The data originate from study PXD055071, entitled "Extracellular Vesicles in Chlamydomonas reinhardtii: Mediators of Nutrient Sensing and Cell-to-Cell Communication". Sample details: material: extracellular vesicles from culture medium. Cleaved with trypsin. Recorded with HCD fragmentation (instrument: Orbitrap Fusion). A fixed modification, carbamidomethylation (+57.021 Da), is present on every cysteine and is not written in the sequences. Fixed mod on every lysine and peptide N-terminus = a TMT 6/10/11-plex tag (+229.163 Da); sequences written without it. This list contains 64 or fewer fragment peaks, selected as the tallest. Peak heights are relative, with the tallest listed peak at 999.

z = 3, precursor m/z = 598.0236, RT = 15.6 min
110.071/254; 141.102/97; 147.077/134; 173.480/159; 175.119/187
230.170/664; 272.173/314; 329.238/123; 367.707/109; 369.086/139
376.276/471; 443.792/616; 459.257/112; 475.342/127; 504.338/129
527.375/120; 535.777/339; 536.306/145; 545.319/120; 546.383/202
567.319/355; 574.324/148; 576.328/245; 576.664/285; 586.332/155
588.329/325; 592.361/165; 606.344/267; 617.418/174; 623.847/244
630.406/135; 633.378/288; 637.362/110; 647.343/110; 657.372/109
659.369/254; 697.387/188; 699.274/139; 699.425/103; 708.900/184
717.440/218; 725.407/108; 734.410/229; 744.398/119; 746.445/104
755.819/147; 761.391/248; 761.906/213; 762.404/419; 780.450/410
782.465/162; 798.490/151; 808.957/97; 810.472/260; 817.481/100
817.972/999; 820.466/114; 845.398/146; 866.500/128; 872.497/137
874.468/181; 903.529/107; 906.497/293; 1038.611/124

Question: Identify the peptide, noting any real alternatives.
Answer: {"LKADCEAAVK": "95%"}

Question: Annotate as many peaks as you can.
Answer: y1 +K = 376.28; y2 +V = 475.34; y3 +A = 546.38; y4 +A = 617.42; y6 +CE = 906.50; y9^2 +KAD = 725.41; b4^2 = 443.79; b6^2 +CE = 588.33; b7^2 +A = 623.85; b8^2 +A = 659.37; b9^2 +V = 708.90; cleaved tag = 230.17

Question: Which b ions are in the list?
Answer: b4, b6, b7, b8 and b9.

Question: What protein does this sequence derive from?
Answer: Ketoreductase domain-containing protein (CHLRE_07g315750v5, A8I6B9), residues 72 to 81.

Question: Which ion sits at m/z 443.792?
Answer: Peak at m/z 443.792, assigned b4^2: the first 4 residues (LKAD), charge 2+.